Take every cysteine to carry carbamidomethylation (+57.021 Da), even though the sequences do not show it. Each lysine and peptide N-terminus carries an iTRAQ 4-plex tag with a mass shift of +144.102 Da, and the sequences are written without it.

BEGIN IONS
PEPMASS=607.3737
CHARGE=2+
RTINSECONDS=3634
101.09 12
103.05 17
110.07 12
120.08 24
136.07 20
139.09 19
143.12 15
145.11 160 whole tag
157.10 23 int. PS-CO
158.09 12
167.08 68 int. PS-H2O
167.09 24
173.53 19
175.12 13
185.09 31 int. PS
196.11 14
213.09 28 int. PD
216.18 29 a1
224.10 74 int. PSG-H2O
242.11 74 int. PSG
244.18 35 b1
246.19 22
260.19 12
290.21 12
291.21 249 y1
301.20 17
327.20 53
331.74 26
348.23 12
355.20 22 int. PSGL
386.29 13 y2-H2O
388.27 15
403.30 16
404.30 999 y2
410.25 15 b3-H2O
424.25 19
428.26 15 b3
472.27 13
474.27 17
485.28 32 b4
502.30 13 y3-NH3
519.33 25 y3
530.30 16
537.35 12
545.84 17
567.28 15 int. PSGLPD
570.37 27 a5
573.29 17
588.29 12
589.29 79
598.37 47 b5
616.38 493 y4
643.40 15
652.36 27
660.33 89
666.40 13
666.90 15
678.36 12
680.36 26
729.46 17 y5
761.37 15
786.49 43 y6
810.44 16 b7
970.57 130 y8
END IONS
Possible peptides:
  VPSGLPDLK [high, 99%]
Modified residues: only the fixed ones
Explained intensity: 77%
Bonds covered: 7 of 8
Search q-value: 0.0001
Protein match: Biglycan (BGN, P21810)
Organism: Homo sapiens
Order not fixed by the main ion series: P2-S3

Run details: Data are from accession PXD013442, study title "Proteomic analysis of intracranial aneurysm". Sample source (organism): Homo sapiens. Recorded for this sample: material: brain vessel tissue; groups in itraq mix: control and three intracranial aneurysm subgroups (pooled). Proteolysis was carried out with trypsin. For these measurements the instrument was LTQ Orbitrap and fragmentation was done by HCD.